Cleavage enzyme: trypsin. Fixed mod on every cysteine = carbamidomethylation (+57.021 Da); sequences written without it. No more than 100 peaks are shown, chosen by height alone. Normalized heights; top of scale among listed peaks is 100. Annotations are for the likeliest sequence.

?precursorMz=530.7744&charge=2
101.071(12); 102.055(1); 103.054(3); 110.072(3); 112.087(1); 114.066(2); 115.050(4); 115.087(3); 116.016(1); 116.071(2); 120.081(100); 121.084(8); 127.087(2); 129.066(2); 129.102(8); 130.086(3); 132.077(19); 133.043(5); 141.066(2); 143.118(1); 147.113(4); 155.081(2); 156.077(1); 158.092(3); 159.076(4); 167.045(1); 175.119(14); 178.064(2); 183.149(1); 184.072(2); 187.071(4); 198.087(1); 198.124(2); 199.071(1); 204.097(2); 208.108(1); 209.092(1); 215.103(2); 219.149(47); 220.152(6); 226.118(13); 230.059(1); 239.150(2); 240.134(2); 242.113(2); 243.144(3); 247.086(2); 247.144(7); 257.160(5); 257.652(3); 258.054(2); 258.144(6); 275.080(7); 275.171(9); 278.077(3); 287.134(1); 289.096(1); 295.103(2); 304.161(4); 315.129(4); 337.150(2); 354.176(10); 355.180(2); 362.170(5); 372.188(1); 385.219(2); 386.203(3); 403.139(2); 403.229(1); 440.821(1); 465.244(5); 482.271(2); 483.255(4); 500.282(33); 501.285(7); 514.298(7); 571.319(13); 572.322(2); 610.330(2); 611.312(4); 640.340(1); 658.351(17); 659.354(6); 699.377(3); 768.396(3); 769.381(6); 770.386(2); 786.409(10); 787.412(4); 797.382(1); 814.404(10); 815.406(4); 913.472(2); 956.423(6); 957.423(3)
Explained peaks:
- 101.071: immonium Q
- 120.081: immonium F
- 121.084: immonium F isotope
- 129.102: y1-H2O
- 130.086: y1-NH3
- 147.113: y1
- 159.076: int. DA-CO
- 187.071: int. DA
- 198.124: int. QP-CO
- 215.103: int. VD
- 219.149: a2
- 220.152: a2 isotope
- 226.118: int. QP
- 247.144: b2
- 257.160: y2-H2O
- 258.144: y2-NH3
- 275.171: y2
- 315.129: int. DAQ
- 354.176: int. QPQ
- 355.180: int. QPQ isotope
- 362.170: b3
- 385.219: y3-H2O
- 386.203: y3-NH3
- 403.229: y3
- 482.271: y4-H2O
- 483.255: y4-NH3
- 500.282: y4
- 501.285: y4 isotope
- 611.312: y5-NH3
- 699.377: y6
- 797.382: y7-NH3
- 814.404: y7
- 815.406: y7 isotope
- 913.472: y8
Candidate: FVDAQPQQK (confident)
PTMs: none; Precursor mass error: -0.6 ppm; Share of listed intensity explained: 62%; Backbone bonds with an ion: 7 of 8; Precursor neutral mass: 1059.534 Da; Termini: one end was not made by the enzyme